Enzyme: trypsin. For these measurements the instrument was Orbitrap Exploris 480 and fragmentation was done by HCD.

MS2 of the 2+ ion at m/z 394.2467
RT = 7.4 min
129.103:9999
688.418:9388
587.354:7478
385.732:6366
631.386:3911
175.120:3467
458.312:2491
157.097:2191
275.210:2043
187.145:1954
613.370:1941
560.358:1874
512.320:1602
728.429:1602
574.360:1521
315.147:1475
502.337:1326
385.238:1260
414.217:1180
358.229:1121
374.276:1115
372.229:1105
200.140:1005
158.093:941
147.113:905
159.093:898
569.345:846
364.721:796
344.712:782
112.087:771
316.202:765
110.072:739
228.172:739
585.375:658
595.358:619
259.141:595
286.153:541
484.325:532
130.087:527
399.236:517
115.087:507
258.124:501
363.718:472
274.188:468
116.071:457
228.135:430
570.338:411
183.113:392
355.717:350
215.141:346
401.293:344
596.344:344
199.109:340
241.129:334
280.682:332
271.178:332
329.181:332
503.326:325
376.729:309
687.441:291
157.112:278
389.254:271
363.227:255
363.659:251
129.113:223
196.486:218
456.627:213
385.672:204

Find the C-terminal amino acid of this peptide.
Lysine, written K.

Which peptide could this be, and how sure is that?
VGAWVKK - 0.99

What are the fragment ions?
129.103 is a(2), 130.087 is y(1)-NH3, 147.113 is y(1), 157.097 is b(2), 159.093 is Imm-W, 200.140 is a(3), 228.135 is b(3), 228.172 is int. VK, 258.124 is int. AW, 275.210 is y(2), 280.682 is y(4)^2, 315.147 is int. GAW, 316.202 is y(5)^2, 344.712 is y(6)^2, 374.276 is y(3), 385.238 is prec-H2O^2, 385.732 is prec-NH3^2, 414.217 is b(4), 560.358 is y(4), 631.386 is y(5), 688.418 is y(6)

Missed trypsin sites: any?
1, located after K6.

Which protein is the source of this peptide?
HD/PDEase domain protein (DEACI_1804, A0A8S0WXT8), residues 34 to 40.

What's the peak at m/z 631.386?
The peak at m/z 631.386 belongs to y(5), i.e. the last 5 residues (AWVKK), charge 1+.